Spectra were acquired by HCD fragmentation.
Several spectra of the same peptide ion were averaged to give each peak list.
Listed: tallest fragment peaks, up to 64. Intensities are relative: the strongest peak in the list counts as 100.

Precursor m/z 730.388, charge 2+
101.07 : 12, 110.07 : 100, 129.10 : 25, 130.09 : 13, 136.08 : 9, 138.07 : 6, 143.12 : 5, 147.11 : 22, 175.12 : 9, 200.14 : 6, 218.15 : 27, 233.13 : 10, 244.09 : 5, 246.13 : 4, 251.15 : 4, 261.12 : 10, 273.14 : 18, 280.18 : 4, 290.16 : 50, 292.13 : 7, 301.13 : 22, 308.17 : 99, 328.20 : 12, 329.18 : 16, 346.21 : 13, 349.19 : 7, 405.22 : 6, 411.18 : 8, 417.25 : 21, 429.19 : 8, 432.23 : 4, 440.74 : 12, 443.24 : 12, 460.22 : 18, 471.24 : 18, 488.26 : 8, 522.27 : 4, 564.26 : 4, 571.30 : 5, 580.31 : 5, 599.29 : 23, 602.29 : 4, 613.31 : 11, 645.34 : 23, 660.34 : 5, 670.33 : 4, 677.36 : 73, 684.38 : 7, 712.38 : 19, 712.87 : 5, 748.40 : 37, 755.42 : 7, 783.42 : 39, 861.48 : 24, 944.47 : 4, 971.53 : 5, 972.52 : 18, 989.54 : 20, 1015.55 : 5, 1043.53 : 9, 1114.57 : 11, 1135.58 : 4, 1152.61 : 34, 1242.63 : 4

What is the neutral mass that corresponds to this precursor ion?
Evaluating 2 × (m/z − 1.00728) gives 1458.761 Da.

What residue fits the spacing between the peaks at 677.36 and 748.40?
The spacing comes out at 71.04. That corresponds to alanine (A), residue mass 71.04.

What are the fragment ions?
101.07  imm Q
110.07  imm H
129.10  y1-H2O
130.09  y1-NH3
136.08  imm Y
143.12  a2
147.11  y1
200.14  y2-H2O
218.15  y2
233.13  int PY-CO
251.15  int LH
261.12  int PY
273.14  int HY-CO
280.18  a3
290.16  b3-H2O
292.13  int YQ
301.13  int HY
308.17  b3
328.20  y3-H2O
329.18  y3-NH3
346.21  y3
405.22  int YQL
417.25  y4
429.19  int HYQ
432.23  b8-NH3++
440.74  b8++
443.24  a4
460.22  int PYAQ
471.24  b4
522.27  b9++
571.30  a5
580.31  y5
599.29  b5
613.31  b11-NH3++
645.34  y11++
660.34  y6-NH3
677.36  y6
684.38  a6
712.38  b6
748.40  y7
755.42  a7
783.42  b7
861.48  y8
972.52  y9-NH3
989.54  y9
1015.55  a9
1043.53  b9
1114.57  b10
1135.58  y10-NH3
1152.61  y10
1242.63  b11

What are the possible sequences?
GLHYQLAPYAQAK (0.99)

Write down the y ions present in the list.
y1, y2, y3, y4, y5, y6, y7, y8, y9, y10 and y11.

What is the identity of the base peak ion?
That peak, m/z 110.07, is imm H: the immonium ion of histidine.